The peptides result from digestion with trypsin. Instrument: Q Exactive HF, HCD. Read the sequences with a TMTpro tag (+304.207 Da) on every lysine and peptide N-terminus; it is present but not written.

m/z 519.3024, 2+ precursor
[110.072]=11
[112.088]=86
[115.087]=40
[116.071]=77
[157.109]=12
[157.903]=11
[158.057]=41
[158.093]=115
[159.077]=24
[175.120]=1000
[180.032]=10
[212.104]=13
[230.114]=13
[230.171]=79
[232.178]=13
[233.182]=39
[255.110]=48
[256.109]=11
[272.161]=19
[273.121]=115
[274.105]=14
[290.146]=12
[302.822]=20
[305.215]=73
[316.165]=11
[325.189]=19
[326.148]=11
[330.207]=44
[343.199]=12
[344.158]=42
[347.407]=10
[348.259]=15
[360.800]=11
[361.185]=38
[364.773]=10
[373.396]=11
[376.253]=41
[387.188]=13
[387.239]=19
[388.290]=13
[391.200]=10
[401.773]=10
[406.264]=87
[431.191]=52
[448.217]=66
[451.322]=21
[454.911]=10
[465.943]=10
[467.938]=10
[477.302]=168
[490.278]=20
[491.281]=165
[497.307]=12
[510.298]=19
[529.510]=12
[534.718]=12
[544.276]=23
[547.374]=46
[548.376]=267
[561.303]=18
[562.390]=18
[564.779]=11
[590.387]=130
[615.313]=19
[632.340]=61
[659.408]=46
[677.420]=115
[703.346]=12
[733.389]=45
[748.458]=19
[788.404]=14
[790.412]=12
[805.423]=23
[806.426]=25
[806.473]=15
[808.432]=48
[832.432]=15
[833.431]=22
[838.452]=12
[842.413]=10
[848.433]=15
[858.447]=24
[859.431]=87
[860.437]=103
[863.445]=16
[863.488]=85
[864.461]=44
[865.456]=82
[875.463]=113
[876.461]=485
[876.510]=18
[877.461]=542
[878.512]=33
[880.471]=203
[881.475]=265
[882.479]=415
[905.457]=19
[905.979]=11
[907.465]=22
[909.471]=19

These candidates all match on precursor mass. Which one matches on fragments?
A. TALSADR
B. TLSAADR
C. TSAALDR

A; TALSADR. Matched b and y ions: 12 for A, 8 for B and 6 for C.

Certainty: 0.98
Peak assignments:
112.09 immonium R-NH3
157.11 y1-H2O
158.09 y1-NH3
175.12 y1
272.16 internal ALS
273.12 y2-NH3
274.11 internal SAD
290.15 y2
305.22 intact tag
343.20 internal ALSA
344.16 y3-NH3
361.19 y3
387.19 internal LSAD
406.26 b1
431.19 y4-NH3
448.22 y4
477.30 b2
510.30 prec-H2O²⁺
544.28 y5-NH3
561.30 y5
562.39 a3
590.39 b3
615.31 y6-NH3
632.34 y6
659.41 b4-H2O
677.42 b4
748.46 b5
863.49 b6